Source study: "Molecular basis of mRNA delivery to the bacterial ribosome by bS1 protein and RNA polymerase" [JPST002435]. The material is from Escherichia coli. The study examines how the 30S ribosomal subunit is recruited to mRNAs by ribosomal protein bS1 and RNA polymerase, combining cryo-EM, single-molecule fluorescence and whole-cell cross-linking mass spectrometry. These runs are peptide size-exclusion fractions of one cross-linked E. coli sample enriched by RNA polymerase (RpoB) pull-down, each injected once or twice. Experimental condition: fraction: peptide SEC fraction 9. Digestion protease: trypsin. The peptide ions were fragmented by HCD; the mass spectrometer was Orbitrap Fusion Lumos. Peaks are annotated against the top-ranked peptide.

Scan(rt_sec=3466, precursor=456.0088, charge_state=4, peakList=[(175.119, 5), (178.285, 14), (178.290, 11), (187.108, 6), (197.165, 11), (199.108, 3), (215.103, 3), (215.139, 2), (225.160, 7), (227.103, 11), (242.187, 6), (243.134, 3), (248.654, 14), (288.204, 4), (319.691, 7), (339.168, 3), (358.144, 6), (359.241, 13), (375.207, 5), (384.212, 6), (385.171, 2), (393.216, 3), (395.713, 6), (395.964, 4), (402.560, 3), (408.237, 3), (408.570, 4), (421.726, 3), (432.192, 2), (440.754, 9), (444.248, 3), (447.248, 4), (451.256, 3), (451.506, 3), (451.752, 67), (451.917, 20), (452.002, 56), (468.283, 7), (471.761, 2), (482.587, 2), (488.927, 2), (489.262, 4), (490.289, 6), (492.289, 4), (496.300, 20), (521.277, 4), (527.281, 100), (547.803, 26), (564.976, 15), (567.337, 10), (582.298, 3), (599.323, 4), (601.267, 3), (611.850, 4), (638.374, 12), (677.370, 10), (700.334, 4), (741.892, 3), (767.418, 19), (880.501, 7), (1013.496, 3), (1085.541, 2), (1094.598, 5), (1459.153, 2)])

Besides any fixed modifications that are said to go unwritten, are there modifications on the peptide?
No modifications to list.

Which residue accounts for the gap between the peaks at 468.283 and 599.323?
The gap equals 131.040 and corresponds to methionine (M), which has a residue mass of 131.040.

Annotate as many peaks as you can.
175.119: y1 +R | 288.204: y2 +L | 359.241: y3 +A | 496.300: y4 +H | 248.654: y4++ | 567.337: y5 +A | 638.374: y6 +A | 319.691: y6++ | 767.418: y7 +E | 384.212: y7++ | 880.501: y8 +I | 440.754: y8++ | 490.289: y9++ +V | 1094.598: y10 +D | 547.803: y10++ | 611.850: y11++ +K | 408.237: y11+++ | 677.370: y12++ +M | 451.917: y12+++ | 741.892: y13++ +E | 527.281: y14+++ +P | 395.713: y14++++ | 564.976: y15+++ +L | 242.187: b2 +KL | 468.283: b4 +PE | 599.323: b5 +M | 421.726: b7++ +KD | 375.207: y7-H2O++ | 225.160: b2-NH3 | 451.256: b4-NH3 | 582.298: b5-NH3 | 451.506: prec-H2O++++ | 451.752: prec-NH3++++ | 187.108: internal DV-CO | 199.108: internal PE-CO | 215.103: internal DV | 215.139: internal IE-CO | 227.103: internal PE | 243.134: internal IE | 358.144: internal PEM | 601.267: internal PEMKD | 700.334: internal PEMKDV | 395.964: y14++++ M+1 | 408.570: y11+++ M+1 | 452.002: prec-NH3++++ M+1

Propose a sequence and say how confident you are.
KLPEMKDVIEAAHALR
ID confidence: almost certain, 99%
Alternatives: -